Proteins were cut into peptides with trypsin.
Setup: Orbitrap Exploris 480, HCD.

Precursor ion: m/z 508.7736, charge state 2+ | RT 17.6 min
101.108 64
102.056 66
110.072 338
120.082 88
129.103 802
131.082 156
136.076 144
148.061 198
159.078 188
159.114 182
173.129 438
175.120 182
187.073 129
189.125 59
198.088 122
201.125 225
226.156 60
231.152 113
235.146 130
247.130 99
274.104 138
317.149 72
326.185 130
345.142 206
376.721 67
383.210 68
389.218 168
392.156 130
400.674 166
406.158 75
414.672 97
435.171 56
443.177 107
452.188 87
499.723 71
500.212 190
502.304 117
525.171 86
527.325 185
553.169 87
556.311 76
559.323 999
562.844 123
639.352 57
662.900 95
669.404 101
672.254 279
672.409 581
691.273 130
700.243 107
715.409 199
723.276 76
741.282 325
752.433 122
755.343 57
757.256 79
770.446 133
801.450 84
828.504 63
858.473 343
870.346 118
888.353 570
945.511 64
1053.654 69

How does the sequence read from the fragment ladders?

The 2+ precursor at m/z 508.7736 corresponds to a neutral mass of 1015.533 Da.

y ladder as read from the C-terminus, with water plus a proton (19.018) as the base:
y1 175.120: +156.102 = R
y3 389.218: +214.098 = a gap that could be D + V
y4 502.304: +113.086 = L/I
y5 559.323: +57.019 = G
y6 672.409: +113.086 = L/I
y7 801.450: +129.041 = E
y8 858.473: +57.023 = G
y9 945.511: +87.038 = S
Whole peptide (MH+) minus the last y ion: 71.03 = A

b ladder, read from the N-terminal end, beginning with a proton (1.007):
b2 159.078: +158.071 = a gap that could be A + S, or G + T
b(n) 345.142: +186.064 = a gap that could be W, or A + D, or E + G

Combined: ASGELGL[214.098]R. These steps give only the mass of each gap. Leu and Ile weigh the same, so both are written L.

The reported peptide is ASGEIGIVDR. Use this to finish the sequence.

VD accounts for the 214.098 gap (calc. 214.095).
Total: 1015.530 Da calculated, 1015.533 Da from the precursor.

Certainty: firm, 99%
Ion assignments: 102.056 E immonium, 131.082 a2, 159.078 b2, 175.120 y1, 198.088 b3-H2O, 274.104 SGE internal, 317.149 a4, 345.142 b4, 389.218 y3, 502.304 y4, 559.323 y5, 672.409 y6, 801.450 y7, 858.473 y8, 945.511 y9